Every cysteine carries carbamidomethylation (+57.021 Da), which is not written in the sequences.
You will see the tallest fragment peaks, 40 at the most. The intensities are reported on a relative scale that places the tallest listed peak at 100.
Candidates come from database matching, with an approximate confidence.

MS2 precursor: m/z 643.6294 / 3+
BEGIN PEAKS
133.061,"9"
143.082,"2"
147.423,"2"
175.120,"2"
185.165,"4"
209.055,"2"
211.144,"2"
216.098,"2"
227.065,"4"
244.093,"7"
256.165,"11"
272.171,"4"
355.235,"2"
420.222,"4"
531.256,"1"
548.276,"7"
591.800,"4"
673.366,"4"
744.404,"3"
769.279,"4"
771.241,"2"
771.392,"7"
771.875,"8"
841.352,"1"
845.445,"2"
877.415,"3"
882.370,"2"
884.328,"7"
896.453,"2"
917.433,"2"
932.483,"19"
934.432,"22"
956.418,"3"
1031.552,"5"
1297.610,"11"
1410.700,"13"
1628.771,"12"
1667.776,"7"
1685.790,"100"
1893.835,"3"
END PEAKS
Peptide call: DQGSMLDLIGGGSQQSASR with a sodium ion in place of a proton (+21.982 Da); the site is not settled
Match probability: 90%
Alternatives: none
Neutral mass: 1927.866 Da
Fragment ions:
ion	m/z
y1	175.120
a2	216.098
b2-NH3	227.065
b2	244.093
y4	420.222
y5-NH3	531.256
y5	548.276
b7	769.279
y9	877.415
b8	882.370
y10	934.432
y13	1297.610
y14	1410.700
y16	1628.771
y17-H2O	1667.776
y17	1685.790

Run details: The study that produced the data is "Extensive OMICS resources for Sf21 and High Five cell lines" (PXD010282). The study's record names Spodoptera frugiperda and Trichoplusia ni. Experimental condition: strain: High Five; material: cells; extract: tryptic peptides, high pH reversed-phase prefractionated; method: MaxQuant Andromeda peak list, HCD FTMS. The proteins were cleaved with trypsin. Note that fragments of known charge are reported as if singly charged.